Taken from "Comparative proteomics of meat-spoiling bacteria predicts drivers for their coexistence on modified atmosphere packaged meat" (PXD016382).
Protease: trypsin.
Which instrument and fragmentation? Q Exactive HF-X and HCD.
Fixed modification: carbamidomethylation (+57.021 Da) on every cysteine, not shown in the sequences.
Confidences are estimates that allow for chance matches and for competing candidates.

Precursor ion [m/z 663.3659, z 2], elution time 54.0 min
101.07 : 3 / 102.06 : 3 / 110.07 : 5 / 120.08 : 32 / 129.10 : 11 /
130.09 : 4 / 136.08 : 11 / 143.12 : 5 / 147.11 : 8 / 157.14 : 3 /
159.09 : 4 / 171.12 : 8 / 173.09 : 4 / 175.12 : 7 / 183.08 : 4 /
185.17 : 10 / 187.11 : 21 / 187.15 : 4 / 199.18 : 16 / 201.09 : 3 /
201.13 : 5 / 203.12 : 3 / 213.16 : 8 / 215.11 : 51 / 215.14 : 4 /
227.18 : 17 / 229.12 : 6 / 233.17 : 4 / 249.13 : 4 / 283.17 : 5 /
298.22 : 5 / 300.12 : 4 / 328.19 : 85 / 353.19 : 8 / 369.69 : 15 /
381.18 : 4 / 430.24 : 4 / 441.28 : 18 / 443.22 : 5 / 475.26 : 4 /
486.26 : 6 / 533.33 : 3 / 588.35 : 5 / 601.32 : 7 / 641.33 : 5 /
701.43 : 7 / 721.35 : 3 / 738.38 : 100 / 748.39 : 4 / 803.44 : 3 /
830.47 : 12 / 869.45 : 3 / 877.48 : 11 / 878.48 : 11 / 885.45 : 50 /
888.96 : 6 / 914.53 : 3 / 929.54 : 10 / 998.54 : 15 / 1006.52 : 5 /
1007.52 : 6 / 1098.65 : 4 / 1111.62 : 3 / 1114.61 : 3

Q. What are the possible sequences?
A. DVLLFPTMRPH
Probability correct: 99%
Alternatives: none

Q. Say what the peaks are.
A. y6 = 738.38 | b3 = 328.19 | b2 = 215.11 | y7 = 885.45 | immonium F = 120.08 | a2 = 187.11 | b4 = 441.28 | int LL = 227.18 | int LL-CO = 199.18 | y8 = 998.54 | y6²⁺ = 369.69 | int VL-CO = 185.17 | int VL = 213.16 | int PTMR = 486.26 | y5 = 641.33 | immonium H = 110.07 | b5 = 588.35 | y9 = 1111.62 | y6-NH3 = 721.35